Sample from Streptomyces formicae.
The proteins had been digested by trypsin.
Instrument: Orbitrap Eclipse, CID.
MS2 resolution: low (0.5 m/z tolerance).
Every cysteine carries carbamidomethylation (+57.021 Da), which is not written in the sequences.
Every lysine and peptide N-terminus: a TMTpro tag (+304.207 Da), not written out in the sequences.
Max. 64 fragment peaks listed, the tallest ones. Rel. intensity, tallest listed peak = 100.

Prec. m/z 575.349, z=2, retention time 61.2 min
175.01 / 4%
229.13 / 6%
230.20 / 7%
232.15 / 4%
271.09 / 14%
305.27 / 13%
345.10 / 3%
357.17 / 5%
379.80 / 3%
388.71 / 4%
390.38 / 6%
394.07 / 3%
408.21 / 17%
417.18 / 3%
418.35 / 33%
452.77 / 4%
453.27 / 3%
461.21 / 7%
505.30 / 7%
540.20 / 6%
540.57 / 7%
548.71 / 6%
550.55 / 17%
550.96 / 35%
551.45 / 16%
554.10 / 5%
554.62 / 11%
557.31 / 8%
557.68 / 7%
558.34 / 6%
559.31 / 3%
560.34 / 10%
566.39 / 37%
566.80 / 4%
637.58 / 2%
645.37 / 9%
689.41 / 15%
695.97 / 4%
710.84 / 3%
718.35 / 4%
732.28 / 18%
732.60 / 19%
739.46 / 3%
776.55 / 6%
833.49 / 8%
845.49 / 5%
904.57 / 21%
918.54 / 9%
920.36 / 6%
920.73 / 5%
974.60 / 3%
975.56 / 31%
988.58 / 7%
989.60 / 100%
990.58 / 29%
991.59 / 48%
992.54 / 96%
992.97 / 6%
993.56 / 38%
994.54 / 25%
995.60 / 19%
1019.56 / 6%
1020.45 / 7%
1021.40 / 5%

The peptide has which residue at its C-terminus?
R = arginine.

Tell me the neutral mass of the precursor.
1148.683 Da [(m/z − 1.00728) × 2].

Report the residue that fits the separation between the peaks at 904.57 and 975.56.
Measured gap 70.99 versus residue mass 71.04: a match to alanine (A).

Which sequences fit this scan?
  LSALSGAAR 99%

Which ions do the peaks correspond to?
y1+ (175.01), y2-NH3+ (229.13), y4-NH3+ (357.17), a1+ (390.38), b1+ (418.35), y5+ (461.21), b2+ (505.30), y6-NH3+ (557.31), prec-H2O++ (566.39), y7+ (645.37), b4+ (689.41), y8+ (732.60), b5+ (776.55), b6+ (833.49), b7+ (904.57), b8+ (975.56)

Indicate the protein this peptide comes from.
DNA-directed RNA polymerase specialized sigma24 family protein (KY5_2215, A0A291Q6W4), residues 161 to 169.

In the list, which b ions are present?
b1, b2, b4, b5, b6, b7 and b8.